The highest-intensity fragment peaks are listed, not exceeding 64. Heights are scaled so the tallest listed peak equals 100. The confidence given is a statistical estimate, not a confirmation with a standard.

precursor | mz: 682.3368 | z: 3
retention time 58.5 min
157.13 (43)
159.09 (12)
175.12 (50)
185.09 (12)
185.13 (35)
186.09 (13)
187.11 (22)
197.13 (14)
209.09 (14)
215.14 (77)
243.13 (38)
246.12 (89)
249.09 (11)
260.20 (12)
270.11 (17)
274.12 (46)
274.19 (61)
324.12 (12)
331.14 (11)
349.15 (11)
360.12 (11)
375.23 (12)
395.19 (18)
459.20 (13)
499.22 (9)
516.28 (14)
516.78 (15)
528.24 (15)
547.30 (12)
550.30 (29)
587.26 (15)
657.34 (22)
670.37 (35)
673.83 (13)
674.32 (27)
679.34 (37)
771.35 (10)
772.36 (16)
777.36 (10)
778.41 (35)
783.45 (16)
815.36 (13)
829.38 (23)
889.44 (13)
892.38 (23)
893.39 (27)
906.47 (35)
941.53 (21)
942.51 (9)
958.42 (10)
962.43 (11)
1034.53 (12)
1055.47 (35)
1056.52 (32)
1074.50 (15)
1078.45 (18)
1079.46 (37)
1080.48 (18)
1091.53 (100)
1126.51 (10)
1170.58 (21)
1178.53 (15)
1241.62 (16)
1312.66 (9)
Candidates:
1. EIIETM(+15.99)AANN(+0.98)GTLGTHSIR - 80%
2. EIIETM(+15.99)AAN(+0.98)NGTLGTHSIR - 15%
Same sequence; the site is what is uncertain.
Protein match: CBS domain-containing protein (Rmet_1135, Q1LPA5); Protein positions: 54-72
Peak identities for the leading candidate:
157.13 (43) "none"
159.09 (12) "none"
175.12 (50) "y1"
185.09 (12) "none"
185.13 (35) "none"
186.09 (13) "none"
187.11 (22) "none"
197.13 (14) "none"
209.09 (14) "none"
215.14 (77) "a2"
243.13 (38) "b2"
246.12 (89) "none"
249.09 (11) "none"
260.20 (12) "none"
270.11 (17) "none"
274.12 (46) "none"
274.19 (61) "none"
324.12 (12) "none"
331.14 (11) "none"
349.15 (11) "none"
360.12 (11) "none"
375.23 (12) "y3"
395.19 (18) "none"
459.20 (13) "none"
499.22 (9) "none"
516.28 (14) "none"
516.78 (15) "none"
528.24 (15) "none"
547.30 (12) "none"
550.30 (29) "none"
587.26 (15) "none"
657.34 (22) "none"
670.37 (35) "y6"
673.83 (13) "none"
674.32 (27) "none"
679.34 (37) "none"
771.35 (10) "none"
772.36 (16) "y15-NH3^2+"
777.36 (10) "none"
778.41 (35) "none"
783.45 (16) "y7"
815.36 (13) "none"
829.38 (23) "none"
889.44 (13) "none"
892.38 (23) "none"
893.39 (27) "none"
906.47 (35) "none"
941.53 (21) "none"
942.51 (9) "none"
958.42 (10) "none"
962.43 (11) "none"
1034.53 (12) "none"
1055.47 (35) "none"
1056.52 (32) "none"
1074.50 (15) "none"
1078.45 (18) "none"
1079.46 (37) "none"
1080.48 (18) "none"
1091.53 (100) "none"
1126.51 (10) "none"
1170.58 (21) "y11"
1178.53 (15) "none"
1241.62 (16) "y12"
1312.66 (9) "y13"

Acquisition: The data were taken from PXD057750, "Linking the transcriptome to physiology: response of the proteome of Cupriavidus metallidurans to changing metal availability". Origin (species): Cupriavidus metallidurans CH34. The sample: medium: Tris-buffered mineral salt medium with sodium gluconate. For digestion, trypsin was used. Fragmentation was carried out by HCD, with Orbitrap Exploris 480 as the instrument.